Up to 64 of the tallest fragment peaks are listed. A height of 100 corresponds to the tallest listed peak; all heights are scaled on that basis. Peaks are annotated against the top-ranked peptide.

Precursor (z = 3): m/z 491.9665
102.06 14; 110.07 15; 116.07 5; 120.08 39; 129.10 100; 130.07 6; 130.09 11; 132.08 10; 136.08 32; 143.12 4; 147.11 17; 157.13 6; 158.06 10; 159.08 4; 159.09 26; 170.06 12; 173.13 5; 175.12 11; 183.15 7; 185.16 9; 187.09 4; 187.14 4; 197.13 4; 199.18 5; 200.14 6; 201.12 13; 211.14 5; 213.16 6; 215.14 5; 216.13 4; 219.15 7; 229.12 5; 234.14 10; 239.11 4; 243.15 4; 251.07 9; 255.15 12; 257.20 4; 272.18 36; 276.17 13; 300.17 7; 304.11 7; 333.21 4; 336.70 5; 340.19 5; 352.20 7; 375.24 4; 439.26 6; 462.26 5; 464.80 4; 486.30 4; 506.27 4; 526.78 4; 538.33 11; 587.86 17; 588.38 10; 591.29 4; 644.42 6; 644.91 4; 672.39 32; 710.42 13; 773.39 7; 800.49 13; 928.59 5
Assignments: y1 +K 147.11; y2 +S 234.14; y3 +V 333.21; y4 +E 462.26; y6 +PL 672.39; y6^2 336.70; y7 +K 800.49; y8 +K 928.59; y8^2 464.80; y9^2 +F 538.33; y10^2 +V 587.86; b2 +WI 300.17; y1-H2O 129.10; y1-NH3 130.09; y2-H2O 216.13; a2 272.18; internal PLE 340.19; internal VFK 375.24; imm(E) 102.06; imm(F) 120.08; imm(W) 159.09
Call: WIVFKKPLEVSK
Posterior probability: 99%
Modifications: none
Theoretical neutral mass: 1472.8755 Da
Precursor error: +1.5 ppm
Observed mass: 1472.878 Da
Order not fixed by the main ion series: W1-I2, P7-L8

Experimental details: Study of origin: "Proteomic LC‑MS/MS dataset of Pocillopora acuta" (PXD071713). Species sampled: Pocillopora acuta. Proteins were proteolysed with trypsin. Run on Q Exactive HF, fragmented with HCD.